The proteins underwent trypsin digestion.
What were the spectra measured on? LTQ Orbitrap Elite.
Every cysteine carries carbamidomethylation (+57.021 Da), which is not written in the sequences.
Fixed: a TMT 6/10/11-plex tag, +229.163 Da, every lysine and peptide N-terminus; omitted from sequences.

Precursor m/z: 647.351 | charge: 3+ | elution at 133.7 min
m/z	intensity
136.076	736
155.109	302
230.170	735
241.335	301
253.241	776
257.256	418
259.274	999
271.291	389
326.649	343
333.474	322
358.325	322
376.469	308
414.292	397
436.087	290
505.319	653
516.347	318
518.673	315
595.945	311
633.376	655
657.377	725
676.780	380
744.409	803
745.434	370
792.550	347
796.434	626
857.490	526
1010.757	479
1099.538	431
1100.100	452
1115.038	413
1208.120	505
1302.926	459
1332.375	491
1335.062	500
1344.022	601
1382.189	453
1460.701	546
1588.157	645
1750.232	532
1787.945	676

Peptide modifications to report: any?
Negative.

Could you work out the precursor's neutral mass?
1939.031 Da. Working: subtract the proton mass 1.00728 from the m/z, then multiply by 3.

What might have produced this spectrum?
ALENSLESAYQEK
Estimated confidence: 0.99

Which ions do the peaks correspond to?
505.319: y2
633.376: y3
796.434: y4
414.292: b2
657.377: b4
744.409: b5
857.490: b6
136.076: imm. Y
230.170: whole tag